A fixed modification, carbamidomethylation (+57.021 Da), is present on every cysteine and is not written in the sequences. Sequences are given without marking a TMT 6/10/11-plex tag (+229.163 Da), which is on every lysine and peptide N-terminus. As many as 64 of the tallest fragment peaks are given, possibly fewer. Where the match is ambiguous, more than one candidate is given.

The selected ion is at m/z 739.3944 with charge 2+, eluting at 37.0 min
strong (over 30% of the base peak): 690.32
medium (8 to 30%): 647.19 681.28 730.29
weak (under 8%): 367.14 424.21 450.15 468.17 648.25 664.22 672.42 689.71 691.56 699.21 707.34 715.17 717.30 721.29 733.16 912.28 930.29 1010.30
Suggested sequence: HTPVS[Phospho]PSSK
Estimated confidence: high
PTMs: phosphorylation on S5; Chemical formula: C56[13C]8H107N14[15N]2O21P; Calculated monoisotopic mass: 1476.7743 Da; Matched intensity: 82%; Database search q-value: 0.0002; Organism: Mus musculus
What each peak is:
| m/z | ion |
|---|---|
| 647.19 | y4 |
| 1010.30 | y7 |
| 468.17 | b2 |
| 664.22 | b4 |
| 912.28 | y7-H3PO4 |
| 450.15 | b2-H2O |
| 733.16 | b5-H3PO4 |
| 690.32 | prec-H3PO4²⁺ |
| 730.29 | prec-H2O²⁺ |
| 648.25 | y4 13C |

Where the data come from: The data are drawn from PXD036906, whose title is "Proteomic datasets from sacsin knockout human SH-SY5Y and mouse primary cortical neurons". Taxonomy: Mus musculus. The peptides come from proteins digested with trypsin. These are CID spectra. Expect fragment mass errors of up to 0.5 m/z.